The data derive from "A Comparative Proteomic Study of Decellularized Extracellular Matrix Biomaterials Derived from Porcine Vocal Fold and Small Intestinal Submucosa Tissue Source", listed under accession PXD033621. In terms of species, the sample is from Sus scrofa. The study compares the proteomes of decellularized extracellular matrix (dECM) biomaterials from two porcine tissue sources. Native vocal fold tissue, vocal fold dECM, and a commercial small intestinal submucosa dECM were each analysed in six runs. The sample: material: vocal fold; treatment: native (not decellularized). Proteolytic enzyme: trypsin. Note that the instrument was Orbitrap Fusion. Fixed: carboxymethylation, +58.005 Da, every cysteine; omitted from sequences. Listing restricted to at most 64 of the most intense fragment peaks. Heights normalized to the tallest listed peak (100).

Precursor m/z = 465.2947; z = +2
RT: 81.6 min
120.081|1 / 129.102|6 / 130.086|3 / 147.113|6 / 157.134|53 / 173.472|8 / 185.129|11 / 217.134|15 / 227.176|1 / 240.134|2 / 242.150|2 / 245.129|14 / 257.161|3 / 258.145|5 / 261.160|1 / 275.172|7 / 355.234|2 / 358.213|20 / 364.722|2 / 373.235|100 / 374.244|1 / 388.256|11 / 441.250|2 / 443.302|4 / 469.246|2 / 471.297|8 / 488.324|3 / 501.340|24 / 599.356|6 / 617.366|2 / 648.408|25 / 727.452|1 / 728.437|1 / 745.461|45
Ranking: {"ALPFLLQK": "firm"}
PTMs: none | Chemical formula: C46H76N10O10 | Cleavages seen: 6 of 7 | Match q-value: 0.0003 | Order not shown by the fragments: A1-L2
Annotated peaks:
120.081|1 "immonium F" / 129.102|6 "y1-H2O" / 130.086|3 "y1-NH3" / 147.113|6 "y1" / 157.134|53 "a2" / 173.472|8 "none" / 185.129|11 "b2" / 217.134|15 "internal-PF-CO" / 227.176|1 "internal-LL" / 240.134|2 "none" / 242.150|2 "internal-LQ" / 245.129|14 "internal-PF" / 257.161|3 "y2-H2O" / 258.145|5 "y2-NH3" / 261.160|1 "internal-FL" / 275.172|7 "y2" / 355.234|2 "internal-LLQ" / 358.213|20 "internal-LPF" / 364.722|2 "y6-NH3^2+" / 373.235|100 "y6^2+" / 374.244|1 "internal-FLL" / 388.256|11 "y3" / 441.250|2 "none" / 443.302|4 "none" / 469.246|2 "none" / 471.297|8 "internal-LPFL" / 488.324|3 "none" / 501.340|24 "y4" / 599.356|6 "internal-PFLLQ" / 617.366|2 "none" / 648.408|25 "y5" / 727.452|1 "none" / 728.437|1 "y6-NH3" / 745.461|45 "y6"